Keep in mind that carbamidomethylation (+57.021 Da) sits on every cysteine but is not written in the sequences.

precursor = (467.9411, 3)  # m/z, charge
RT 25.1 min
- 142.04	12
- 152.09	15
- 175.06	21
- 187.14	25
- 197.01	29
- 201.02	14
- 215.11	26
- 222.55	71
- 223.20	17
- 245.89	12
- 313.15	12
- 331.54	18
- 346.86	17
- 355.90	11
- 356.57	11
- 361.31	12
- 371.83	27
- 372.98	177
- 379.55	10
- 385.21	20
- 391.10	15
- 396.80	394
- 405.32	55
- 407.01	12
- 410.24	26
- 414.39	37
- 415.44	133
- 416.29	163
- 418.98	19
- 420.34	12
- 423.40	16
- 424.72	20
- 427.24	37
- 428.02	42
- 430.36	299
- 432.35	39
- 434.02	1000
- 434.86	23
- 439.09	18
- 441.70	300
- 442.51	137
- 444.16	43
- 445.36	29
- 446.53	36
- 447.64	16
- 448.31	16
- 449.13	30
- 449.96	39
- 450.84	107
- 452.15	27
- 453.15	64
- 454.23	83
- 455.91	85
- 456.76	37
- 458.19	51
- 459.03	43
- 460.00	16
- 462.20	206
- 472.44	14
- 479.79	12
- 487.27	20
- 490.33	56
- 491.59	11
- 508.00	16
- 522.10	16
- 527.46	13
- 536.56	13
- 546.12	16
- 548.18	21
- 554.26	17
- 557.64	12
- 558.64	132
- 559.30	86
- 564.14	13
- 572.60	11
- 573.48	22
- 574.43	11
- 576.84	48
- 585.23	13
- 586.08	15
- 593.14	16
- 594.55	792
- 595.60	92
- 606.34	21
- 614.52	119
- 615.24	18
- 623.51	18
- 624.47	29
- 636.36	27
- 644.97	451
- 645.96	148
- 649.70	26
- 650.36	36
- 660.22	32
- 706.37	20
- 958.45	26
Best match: none found
Measured neutral mass: 1400.801 Da

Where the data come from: Protease for the digest: trypsin. Which fragmentation method? CID. Fragment masses are of low resolution, good to about 0.5 m/z.